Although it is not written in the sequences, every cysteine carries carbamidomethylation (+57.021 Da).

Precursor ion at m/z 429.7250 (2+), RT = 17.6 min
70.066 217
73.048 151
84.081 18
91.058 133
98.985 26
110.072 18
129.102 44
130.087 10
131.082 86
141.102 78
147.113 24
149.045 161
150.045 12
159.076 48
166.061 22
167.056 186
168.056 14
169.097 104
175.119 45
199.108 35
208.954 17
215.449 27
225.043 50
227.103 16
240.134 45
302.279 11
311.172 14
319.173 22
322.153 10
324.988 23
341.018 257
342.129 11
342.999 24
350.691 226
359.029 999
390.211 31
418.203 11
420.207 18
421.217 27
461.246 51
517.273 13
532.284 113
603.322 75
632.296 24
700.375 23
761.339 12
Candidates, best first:
* SAPAAAAGSR [very strong]
Molecular formula: C34H59N13O13
Intensity explained: 28%
Backbone bonds with an ion: 7 of 9
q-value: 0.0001
Precursor neutral mass: 857.435 Da
Residues the ladder does not order: S1-A2, G8-S9
Fragment annotation: 70.066 (immonium P), 131.082 (a2), 159.076 (b2), 175.119 (y1), 240.134 (internal APA), 311.172 (internal APAA), 319.173 (y3), 350.691 (y8^2+), 390.211 (y4), 461.246 (y5), 532.284 (y6), 603.322 (y7), 700.375 (y8)

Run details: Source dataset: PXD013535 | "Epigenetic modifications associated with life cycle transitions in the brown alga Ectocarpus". Source organism: Ectocarpus siliculosus. Recorded for this sample: strain: Ec32; material: histones from isolated nuclei; extract: acid-extracted histones, SDS-PAGE gel band, protease digest. Digestion of the proteins employed trypsin. Tandem mass spectra were obtained on Q Exactive HF-X by means of HCD fragmentation.